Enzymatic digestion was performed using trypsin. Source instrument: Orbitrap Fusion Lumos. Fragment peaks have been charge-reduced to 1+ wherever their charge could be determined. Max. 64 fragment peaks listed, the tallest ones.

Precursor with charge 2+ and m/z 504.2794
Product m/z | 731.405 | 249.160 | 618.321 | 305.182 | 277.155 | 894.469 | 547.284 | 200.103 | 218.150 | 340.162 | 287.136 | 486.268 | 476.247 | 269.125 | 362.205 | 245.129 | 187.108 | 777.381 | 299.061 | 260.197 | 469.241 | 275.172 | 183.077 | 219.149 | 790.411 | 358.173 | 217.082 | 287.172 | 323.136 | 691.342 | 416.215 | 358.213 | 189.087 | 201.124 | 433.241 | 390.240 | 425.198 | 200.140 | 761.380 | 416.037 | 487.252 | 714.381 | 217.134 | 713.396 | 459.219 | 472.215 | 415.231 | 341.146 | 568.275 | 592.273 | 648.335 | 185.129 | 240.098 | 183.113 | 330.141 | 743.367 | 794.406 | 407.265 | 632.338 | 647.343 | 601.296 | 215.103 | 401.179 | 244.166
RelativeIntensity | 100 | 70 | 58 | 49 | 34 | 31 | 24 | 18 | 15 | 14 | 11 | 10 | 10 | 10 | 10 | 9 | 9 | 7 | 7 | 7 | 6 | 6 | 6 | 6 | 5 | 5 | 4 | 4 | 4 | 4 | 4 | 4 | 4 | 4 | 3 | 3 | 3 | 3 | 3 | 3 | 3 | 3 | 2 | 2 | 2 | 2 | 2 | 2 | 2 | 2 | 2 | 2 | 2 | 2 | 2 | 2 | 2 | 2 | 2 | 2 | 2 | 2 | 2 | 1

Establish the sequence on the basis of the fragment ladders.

At charge 2+, a precursor m/z of 504.2794 gives a neutral mass of 1006.544 Da.

From a start of water plus a proton (19.018), the y ions read from the C-terminal end:
y2 218.150: +199.132 = a gap that fits A + K (order open)
y3 275.172: +57.022 = G
y4 362.205: +87.033 = S
y5 476.247: +114.042 = N
y6 547.284: +71.037 = A
y7 618.321: +71.037 = A
y8 731.405: +113.084 = L/I
y9 894.469: +163.064 = Y
Subtracting the last y ion from MH+: 113.08 = L/I

Reading the b ions from the N-terminus, with a proton (1.007) as the start:
b2 277.155: +276.148 = a gap that fits L/I + Y (order open)
b3 390.240: +113.085 = L/I
b? 790.411: +400.171 = an open gap
From the final b ion to the full peptide (MH+, water subtracted): 199.13 = a gap that fits A + K (order open)

The steps fix LYLAANSG[199.132], where a mass stands for residues that they leave open. L stands for leucine or isoleucine, which have the same mass.

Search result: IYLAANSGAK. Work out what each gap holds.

199.132 = AK (calculated 199.132)
Its calculated mass is 1006.545 Da, and the precursor gives 1006.544.

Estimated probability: 99%
Interpreted peaks:
int(LA) 185.129
y2-H2O 200.140
y2-NH3 201.124
y2 218.150
y2 13C 219.149
a2 249.160
y3 275.172
b2 277.155
int(ANSG) 330.141
y4 362.205
b3 390.240
y5-NH3 459.219
y5 476.247
y6 547.284
y7-NH3 601.296
y7 618.321
y8-H2O 713.396
y8-NH3 714.381
y8 731.405
b8 790.411
y9 894.469